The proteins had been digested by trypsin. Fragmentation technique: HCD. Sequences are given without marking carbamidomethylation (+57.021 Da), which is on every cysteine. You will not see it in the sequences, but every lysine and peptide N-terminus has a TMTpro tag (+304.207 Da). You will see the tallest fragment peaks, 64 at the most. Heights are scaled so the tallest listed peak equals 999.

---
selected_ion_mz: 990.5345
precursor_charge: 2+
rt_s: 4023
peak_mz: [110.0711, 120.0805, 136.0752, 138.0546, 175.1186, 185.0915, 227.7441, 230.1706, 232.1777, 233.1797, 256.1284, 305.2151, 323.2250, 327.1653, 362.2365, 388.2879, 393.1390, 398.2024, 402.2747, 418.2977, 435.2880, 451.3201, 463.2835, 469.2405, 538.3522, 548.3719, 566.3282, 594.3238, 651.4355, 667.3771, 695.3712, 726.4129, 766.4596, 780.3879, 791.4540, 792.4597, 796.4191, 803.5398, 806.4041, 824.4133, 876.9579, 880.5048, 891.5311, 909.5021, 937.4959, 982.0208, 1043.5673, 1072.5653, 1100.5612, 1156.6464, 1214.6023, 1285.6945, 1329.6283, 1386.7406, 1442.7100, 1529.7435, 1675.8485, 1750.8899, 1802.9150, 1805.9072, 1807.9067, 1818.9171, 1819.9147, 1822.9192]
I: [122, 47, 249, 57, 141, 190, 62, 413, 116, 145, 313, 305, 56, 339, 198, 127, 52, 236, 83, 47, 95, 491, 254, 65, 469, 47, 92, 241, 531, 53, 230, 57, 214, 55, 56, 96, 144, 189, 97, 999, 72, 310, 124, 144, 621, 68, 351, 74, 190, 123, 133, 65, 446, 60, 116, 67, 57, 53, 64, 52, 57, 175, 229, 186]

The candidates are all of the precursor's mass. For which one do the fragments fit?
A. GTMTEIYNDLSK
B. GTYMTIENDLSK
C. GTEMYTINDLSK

A, i.e. GTMTEIYNDLSK. How many b and y ions does each candidate match? 20 for A, 12 for B and 12 for C.

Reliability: almost certain
Explained peaks: 136.0752 immonium Y, 305.2151 cleaved tag, 362.2365 b1, 393.1390 internal-YND, 435.2880 a2, 451.3201 y1, 463.2835 b2, 538.3522 y2, 566.3282 a3, 594.3238 b3, 651.4355 y3, 667.3771 a4, 695.3712 b4, 766.4596 y4, 796.4191 a5, 806.4041 b5-H2O, 824.4133 b5, 880.5048 y5, 909.5021 a6, 937.4959 b6, 982.0208 precursor-NH3^2+, 1043.5673 y6, 1072.5653 a7, 1100.5612 b7, 1156.6464 y7, 1214.6023 b8, 1285.6945 y8, 1329.6283 b9, 1386.7406 y9, 1442.7100 b10, 1529.7435 b11